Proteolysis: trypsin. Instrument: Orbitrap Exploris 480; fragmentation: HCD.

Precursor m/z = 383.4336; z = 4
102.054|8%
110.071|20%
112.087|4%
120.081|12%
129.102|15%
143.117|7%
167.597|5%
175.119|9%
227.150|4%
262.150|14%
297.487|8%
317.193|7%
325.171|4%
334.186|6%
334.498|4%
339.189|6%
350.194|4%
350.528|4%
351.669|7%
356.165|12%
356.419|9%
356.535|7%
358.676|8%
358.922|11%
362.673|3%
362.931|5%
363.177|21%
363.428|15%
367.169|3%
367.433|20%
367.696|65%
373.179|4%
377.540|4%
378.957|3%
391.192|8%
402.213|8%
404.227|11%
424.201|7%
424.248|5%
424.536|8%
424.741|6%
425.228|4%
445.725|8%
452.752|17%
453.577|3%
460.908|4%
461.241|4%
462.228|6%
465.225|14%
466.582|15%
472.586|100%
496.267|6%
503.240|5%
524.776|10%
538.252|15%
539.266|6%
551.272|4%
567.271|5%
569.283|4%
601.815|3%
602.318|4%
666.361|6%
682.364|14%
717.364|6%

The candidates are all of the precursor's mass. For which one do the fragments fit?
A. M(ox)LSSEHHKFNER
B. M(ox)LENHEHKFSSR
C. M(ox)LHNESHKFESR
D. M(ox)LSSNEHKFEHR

Answer C: M(ox)LHNESHKFESR.

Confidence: 99%
Assigned peaks: immonium E at 102.054, immonium H at 110.071, immonium R-NH3 at 112.087, immonium F at 120.081, y1 at 175.119, y2 at 262.150, y7^3+ at 297.487, y5-NH3^2+ at 325.171, b3-CH4SO at 334.186, precursor-CH4SO^4+ at 367.433, y3-H2O at 373.179, y3 at 391.192, y6^2+ at 402.213, y10^3+ at 424.201, y10^3+ isotope at 424.536, y7^2+ at 445.725, y4 at 538.252, y9^2+ at 567.271, y5 at 666.361